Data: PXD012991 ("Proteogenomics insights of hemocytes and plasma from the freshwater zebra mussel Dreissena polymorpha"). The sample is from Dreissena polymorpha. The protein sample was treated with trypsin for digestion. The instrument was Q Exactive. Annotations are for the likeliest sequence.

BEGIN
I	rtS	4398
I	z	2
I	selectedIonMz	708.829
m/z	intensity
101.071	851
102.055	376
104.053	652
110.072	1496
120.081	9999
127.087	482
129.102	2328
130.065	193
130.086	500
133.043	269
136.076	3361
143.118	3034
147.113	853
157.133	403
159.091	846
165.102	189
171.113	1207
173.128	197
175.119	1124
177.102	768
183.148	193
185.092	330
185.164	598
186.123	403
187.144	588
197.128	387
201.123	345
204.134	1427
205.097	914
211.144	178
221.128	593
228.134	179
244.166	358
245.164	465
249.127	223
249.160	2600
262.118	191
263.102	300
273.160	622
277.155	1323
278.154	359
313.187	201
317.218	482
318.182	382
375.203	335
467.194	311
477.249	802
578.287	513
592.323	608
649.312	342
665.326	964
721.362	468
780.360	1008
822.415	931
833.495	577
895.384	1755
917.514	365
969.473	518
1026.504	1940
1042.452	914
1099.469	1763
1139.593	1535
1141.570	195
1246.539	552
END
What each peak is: y1 +K = 147.113, y2 +G = 204.134, y3 +I = 317.218, y4 +C[+57.0215] = 477.249, y6 +ST = 665.326, y7 +D = 780.360, y8 +D = 895.384, y9 +F = 1042.452, y10 +G = 1099.469, y11 +F = 1246.539, b2 +GI = 171.113, b3 +F = 318.182, b4 +G = 375.203, y1-H2O = 129.102, y1-NH3 = 130.086, y2-H2O = 186.123, a2 = 143.118, int. FG-CO = 177.102, int. FG = 205.097, int. FD = 263.102, int. FGFD = 467.194, imm(F) = 120.081, imm(C(cam)) = 133.043
Interpretation: GIFGFDDSTC[+57.0215]IGK - secure, 99%
Chemical formula: C62H93N15O21S
Matched intensity: 53%
Bonds covered: 10 of 12
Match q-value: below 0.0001
Species: Dreissena polymorpha
Order not shown by the fragments: G1-I2, S8-T9